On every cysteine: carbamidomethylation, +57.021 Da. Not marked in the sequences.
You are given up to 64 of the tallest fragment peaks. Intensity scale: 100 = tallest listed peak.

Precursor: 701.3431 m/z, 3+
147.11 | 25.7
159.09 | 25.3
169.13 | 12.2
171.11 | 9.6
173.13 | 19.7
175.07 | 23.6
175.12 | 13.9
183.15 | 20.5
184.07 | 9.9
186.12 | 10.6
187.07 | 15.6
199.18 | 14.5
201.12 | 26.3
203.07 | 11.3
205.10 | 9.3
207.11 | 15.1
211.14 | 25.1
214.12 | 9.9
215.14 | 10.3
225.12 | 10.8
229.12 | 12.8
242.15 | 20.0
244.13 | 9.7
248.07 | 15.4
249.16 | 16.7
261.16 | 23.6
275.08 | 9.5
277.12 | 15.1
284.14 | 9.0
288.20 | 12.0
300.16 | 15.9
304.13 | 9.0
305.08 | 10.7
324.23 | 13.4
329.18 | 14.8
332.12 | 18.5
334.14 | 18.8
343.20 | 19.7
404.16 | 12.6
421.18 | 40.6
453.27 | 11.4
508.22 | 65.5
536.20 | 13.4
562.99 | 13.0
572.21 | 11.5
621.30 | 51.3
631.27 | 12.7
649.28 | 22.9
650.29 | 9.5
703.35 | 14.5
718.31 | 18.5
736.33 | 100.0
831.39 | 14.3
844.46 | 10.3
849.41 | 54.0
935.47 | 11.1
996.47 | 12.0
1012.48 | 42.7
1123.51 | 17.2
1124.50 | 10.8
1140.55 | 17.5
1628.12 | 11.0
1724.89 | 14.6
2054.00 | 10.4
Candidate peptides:
* DSFEGLLSLQYLDLSCNK (confidence 99%)
Modified residues: only the fixed ones | Calculated mass: 2101.0038 Da | Explained intensity: 65% | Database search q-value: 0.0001 | Protein: Uncharacterized protein (LOC101120000, A0AC11D5U1) | Protein positions: 1652-1669 | Species: Ovis aries | Precursor neutral mass: 2101.007 Da | Residues the ladder does not order: D1-S2, F3-G5, L7-S8, Y11-L12
Assigned peaks:
147.11 | 25.7 y1
159.09 | 25.3 ?
169.13 | 12.2 ?
171.11 | 9.6 int. GL
173.13 | 19.7 int. LS-28
175.07 | 23.6 a2
175.12 | 13.9 ?
183.15 | 20.5 ?
184.07 | 9.9 ?
186.12 | 10.6 ?
187.07 | 15.6 int. EG
199.18 | 14.5 ?
201.12 | 26.3 int. LS
203.07 | 11.3 b2
205.10 | 9.3 ?
207.11 | 15.1 ?
211.14 | 25.1 ?
214.12 | 9.9 ?
215.14 | 10.3 ?
225.12 | 10.8 ?
229.12 | 12.8 int. LD
242.15 | 20.0 int. LQ
244.13 | 9.7 y2-17
248.07 | 15.4 int. SC
249.16 | 16.7 ?
261.16 | 23.6 y2
275.08 | 9.5 int. CN
277.12 | 15.1 int. FE
284.14 | 9.0 ?
288.20 | 12.0 ?
300.16 | 15.9 int. EGL
304.13 | 9.0 ?
305.08 | 10.7 ?
324.23 | 13.4 ?
329.18 | 14.8 int. SLQ
332.12 | 18.5 b3-18
334.14 | 18.8 int. FEG
343.20 | 19.7 ?
404.16 | 12.6 y3-17
421.18 | 40.6 y3
453.27 | 11.4 ?
508.22 | 65.5 y4
536.20 | 13.4 b5
562.99 | 13.0 ?
572.21 | 11.5 ?
621.30 | 51.3 y5
631.27 | 12.7 b6-18
649.28 | 22.9 b6
650.29 | 9.5 ?
703.35 | 14.5 ?
718.31 | 18.5 y6-18
736.33 | 100.0 y6
831.39 | 14.3 b8-18
844.46 | 10.3 ?
849.41 | 54.0 b8
935.47 | 11.1 ?
996.47 | 12.0 ?
1012.48 | 42.7 y8
1123.51 | 17.2 y9-17
1124.50 | 10.8 ?
1140.55 | 17.5 y9
1628.12 | 11.0 ?
1724.89 | 14.6 ?
2054.00 | 10.4 ?

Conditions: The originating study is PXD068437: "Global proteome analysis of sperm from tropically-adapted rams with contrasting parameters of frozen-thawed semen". Sample organism: Ovis aries. Recorded for this sample: strain: hair sheep. Peptides were produced with trypsin as the protease. Analysis was carried out on Q Exactive Plus.